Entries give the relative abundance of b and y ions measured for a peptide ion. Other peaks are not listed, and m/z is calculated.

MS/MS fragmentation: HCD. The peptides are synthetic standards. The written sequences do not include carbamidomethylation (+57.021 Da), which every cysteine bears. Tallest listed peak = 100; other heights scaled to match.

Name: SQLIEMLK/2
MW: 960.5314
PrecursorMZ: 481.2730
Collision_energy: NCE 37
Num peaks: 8
147.113 60 y1
216.098 100 b2
260.197 41 y2
329.182 10 b3
391.237 43 y3
520.280 38 y4
633.364 33 y5
746.448 41 y6

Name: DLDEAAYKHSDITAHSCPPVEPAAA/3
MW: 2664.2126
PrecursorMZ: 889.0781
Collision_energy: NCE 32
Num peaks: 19
161.092 32 y2
229.118 13 b2
232.129 13 y3
329.182 100 y4
344.145 12 b3
458.225 6 y5
473.188 8 b4
544.225 9 b5
615.262 17 b6
751.398 9 y8
778.325 5 b7
834.387 15 b15^2+
877.903 12 b16^2+
957.918 49 b17^2+
1006.444 20 b18^2+
1054.971 7 b19^2+
1104.505 41 b20^2+
1169.026 58 b21^2+
1245.538 7 b11

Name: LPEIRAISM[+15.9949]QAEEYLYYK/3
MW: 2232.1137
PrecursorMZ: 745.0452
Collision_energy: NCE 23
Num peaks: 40
147.113 20 y1
211.144 28 b2
310.176 41 y2
340.187 15 b3
340.708 4 b6^2+
397.250 14 b7^2+
440.766 4 b8^2+
453.271 4 b4
473.239 31 y3
504.240 5 y7^2+
514.284 19 b9^2+
578.313 58 b10^2+
586.324 14 y4
603.787 8 y9^2+
609.372 3 b5
613.832 68 b11^2+
677.305 20 y10^2+
678.353 27 b12^2+
680.409 10 b6
720.821 23 y11^2+
742.874 28 b13^2+
749.387 31 y5
793.493 27 b7
812.882 4 y13^2+
824.406 30 b14^2+
878.429 42 y6
880.525 9 b8
880.948 17 b15^2+
890.932 16 y14^2+
947.474 24 y15^2+
962.480 11 b16^2+
1007.472 98 y7
1011.996 96 y16^2+
1027.560 15 b9
1044.011 7 b17^2+
1060.522 100 y17^2+
1078.509 49 y8
1155.619 4 b10
1206.568 18 y9
1440.635 8 y11

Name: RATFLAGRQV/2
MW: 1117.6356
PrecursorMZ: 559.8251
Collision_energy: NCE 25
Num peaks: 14
118.086 2 y1
246.145 15 y2
329.193 6 b3
437.256 100 b8^2+
446.256 7 y8^2+
476.262 4 b4
501.286 54 b9^2+
530.305 34 y5
589.346 24 b5
660.383 18 b6
717.404 6 b7
790.457 3 y7
891.505 7 y8
962.542 17 y9

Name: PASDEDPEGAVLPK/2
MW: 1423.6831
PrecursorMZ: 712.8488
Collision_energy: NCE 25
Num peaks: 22
147.113 11 y1
169.097 76 b2
244.166 100 y2
256.129 22 b3
357.250 20 y3
371.156 25 b4
456.318 4 y4
500.199 19 b5
584.377 6 y6
585.288 4 y11^2+
615.226 66 b6
628.804 4 y12^2+
664.322 6 y13^2+
810.472 77 y8
925.499 25 y9
969.380 9 b10
1054.542 13 y10
1068.448 17 b11
1169.568 15 y11
1181.532 27 b12
1256.600 41 y12
1327.638 13 y13

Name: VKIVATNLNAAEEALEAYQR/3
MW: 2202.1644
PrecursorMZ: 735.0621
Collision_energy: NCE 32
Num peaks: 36
175.119 18 y1
228.171 12 b2
303.178 12 y2
341.255 8 b3
363.729 1 b7^2+
390.206 2 y6^2+
420.271 1 b8^2+
425.725 1 y7^2+
466.241 36 y3
477.293 6 b9^2+
511.360 7 b5
512.811 12 b10^2+
537.278 69 y4
548.330 4 b11^2+
612.408 6 b6
612.851 5 b12^2+
666.321 100 y5
677.372 8 b13^2+
712.891 4 b14^2+
726.451 8 b7
769.433 2 b15^2+
779.405 73 y6
833.954 1 b16^2+
839.535 8 b8
850.442 46 y7
953.578 10 b9
979.484 38 y8
1024.615 12 b10
1095.652 10 b11
1108.527 30 y9
1179.564 16 y10
1224.695 7 b12
1250.601 5 y11
1353.737 3 b13
1364.644 3 y12
1424.774 4 b14

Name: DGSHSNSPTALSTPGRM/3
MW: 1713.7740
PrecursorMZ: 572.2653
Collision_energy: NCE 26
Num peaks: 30
150.058 13 y1
230.620 17 y4^2+
281.144 4 y5^2+
324.660 1 y6^2+
343.130 2 b7^2+
381.202 3 y7^2+
391.657 5 b8^2+
397.147 3 b4
416.721 1 y8^2+
442.181 21 b9^2+
460.234 93 y4
477.699 42 b10^2+
484.179 2 b5
515.771 3 y10^2+
534.241 22 b11^2+
561.281 43 y5
577.757 13 b12^2+
598.222 3 b6
628.281 1 b13^2+
648.313 100 y6
659.825 1 y13^2+
685.254 18 b7
761.397 22 y7
783.369 2 b16^2+
832.435 8 y8
883.354 10 b9
933.482 2 y9
954.391 38 b10
1067.475 5 b11
1154.507 1 b12

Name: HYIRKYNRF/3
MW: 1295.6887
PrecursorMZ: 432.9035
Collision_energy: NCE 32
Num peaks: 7
166.086 25 y1
301.130 37 b2
436.230 5 y3
498.791 34 y7^2+
580.322 100 y8^2+
599.294 10 y4
727.389 7 y5

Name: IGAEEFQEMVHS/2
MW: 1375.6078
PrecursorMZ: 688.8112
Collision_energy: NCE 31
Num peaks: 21
171.113 92 b2
242.150 52 b3
243.109 100 y2
342.177 22 y3
371.193 23 b4
439.197 4 y7^2+
473.218 36 y4
500.235 9 b5
602.260 44 y5
603.758 3 y10^2+
636.290 3 b11^2+
647.304 4 b6
730.319 42 y6
775.362 4 b7
877.387 97 y7
904.405 6 b8
1006.430 70 y8
1134.514 3 b10
1135.472 38 y9
1206.510 25 y10
1263.531 88 y11